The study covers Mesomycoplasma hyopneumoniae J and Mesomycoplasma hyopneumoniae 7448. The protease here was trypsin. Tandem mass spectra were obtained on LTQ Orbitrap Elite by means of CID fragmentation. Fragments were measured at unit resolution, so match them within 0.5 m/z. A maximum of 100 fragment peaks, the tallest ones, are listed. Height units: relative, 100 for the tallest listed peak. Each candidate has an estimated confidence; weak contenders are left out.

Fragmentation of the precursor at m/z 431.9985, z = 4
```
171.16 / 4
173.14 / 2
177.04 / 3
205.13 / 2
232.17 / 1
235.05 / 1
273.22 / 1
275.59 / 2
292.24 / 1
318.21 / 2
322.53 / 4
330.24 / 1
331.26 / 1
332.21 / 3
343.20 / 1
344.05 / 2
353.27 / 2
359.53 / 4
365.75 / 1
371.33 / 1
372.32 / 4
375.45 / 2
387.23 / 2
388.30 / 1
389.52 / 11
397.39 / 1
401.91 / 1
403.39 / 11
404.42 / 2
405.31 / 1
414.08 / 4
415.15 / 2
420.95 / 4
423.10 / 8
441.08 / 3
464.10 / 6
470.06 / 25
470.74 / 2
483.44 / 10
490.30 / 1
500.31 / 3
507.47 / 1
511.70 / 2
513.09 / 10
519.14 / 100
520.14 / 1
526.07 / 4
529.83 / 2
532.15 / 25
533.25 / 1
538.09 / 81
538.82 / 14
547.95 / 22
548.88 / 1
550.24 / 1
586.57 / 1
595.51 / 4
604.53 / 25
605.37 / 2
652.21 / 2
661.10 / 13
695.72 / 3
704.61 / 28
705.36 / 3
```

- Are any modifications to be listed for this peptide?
  Negative.

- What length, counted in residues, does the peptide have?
  Residues: 16.

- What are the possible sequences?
  LGFSILETGKEFAKGK
ID confidence: 0.99

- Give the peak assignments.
    519.14 y14^3
  538.09 y15^3
  704.61 y13^2
  470.06 y13^3
  532.15 y15-H2O^3 or y5-H2O
  604.53 y11^2
  547.95 y10^2
  538.82 y10-H2O^2
  661.10 y12^2
  403.39 y4 or y11^3
  483.44 y9^2
  171.16 b2
  500.31 b5-H2O
  332.21 y3
  387.23 b4-H2O

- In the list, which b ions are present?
  b2.

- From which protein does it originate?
  Small ribosomal subunit protein uS4 (rpsD, Q4A9B0, Mesomycoplasma hyopneumoniae), residues 15 to 30.